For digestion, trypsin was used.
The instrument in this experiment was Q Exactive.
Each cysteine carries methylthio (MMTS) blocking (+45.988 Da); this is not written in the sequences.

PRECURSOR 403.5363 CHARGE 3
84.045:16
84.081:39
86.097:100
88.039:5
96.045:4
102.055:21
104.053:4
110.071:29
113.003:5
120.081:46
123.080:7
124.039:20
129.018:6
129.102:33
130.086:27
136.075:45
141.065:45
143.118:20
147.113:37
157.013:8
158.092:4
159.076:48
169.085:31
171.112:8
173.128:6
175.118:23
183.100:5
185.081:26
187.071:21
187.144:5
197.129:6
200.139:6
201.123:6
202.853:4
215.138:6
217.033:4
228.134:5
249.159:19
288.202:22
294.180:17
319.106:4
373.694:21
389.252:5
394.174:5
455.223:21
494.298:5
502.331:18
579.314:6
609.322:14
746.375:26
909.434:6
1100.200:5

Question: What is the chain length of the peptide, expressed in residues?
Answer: 10 residues.

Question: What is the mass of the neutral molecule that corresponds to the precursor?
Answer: From (m/z − 1.00728) × 3 we get 1207.587 Da.

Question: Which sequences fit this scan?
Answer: GELYHDSIFK
How sure: 99%
Competing matches: -

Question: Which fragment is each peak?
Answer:
immonium E-H2O 84.05
immonium K-NH3 84.08
immonium L/I 86.10
immonium D 88.04
immonium E 102.06
immonium H 110.07
immonium F 120.08
y1-H2O 129.10
y1-NH3 130.09
immonium Y 136.08
y1 147.11
a2 159.08
int SI-CO 173.13
b2 187.07
int SI 201.12
y2 294.18
y6++ 373.69
y3-H2O 389.25
y7++ 455.22
y4 494.30
y5 609.32
y6 746.38

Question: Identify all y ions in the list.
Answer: y1, y2, y4, y5, y6 and y7.

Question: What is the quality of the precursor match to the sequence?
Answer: The calculated value is m/z 403.5364, and the resulting error is -0.2 ppm.